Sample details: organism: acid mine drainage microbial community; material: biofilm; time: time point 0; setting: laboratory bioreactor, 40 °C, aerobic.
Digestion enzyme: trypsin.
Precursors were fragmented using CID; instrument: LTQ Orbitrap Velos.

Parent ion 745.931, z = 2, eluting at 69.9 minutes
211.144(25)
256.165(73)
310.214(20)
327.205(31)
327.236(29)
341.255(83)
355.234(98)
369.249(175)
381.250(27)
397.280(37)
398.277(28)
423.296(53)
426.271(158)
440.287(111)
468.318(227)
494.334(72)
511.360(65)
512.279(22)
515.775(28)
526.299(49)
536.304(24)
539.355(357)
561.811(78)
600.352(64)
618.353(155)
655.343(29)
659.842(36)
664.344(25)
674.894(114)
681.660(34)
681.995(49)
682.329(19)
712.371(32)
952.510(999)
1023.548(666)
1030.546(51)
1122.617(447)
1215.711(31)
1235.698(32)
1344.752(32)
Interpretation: AALIVAPLSEHLEK
Match probability: 0.99
Modified residues: none | Chemical formula: C68H115N17O20 | Theoretical neutral mass: 1489.8504 Da | Intensity explained: 79% | Backbone bonds with an ion: 9 of 13 | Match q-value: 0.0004 | Observed mass: 1489.847 Da | Order not fixed by the main ion series: P7-S9, H11-L12
Peak annotations:
int. PL	211.144
b3	256.165
a4	341.255
b4	369.249
int. IVAP	381.250
int. ALIV	397.280
b5	468.318
a6	511.360
y9(2+)	512.279
y4	526.299
b6	539.355
y10(2+)	561.811
y11(2+)	618.353
y5	655.343
y12(2+)	674.894
y8	952.510
y9	1023.548
y10	1122.617
b12	1215.711
y11	1235.698
b13	1344.752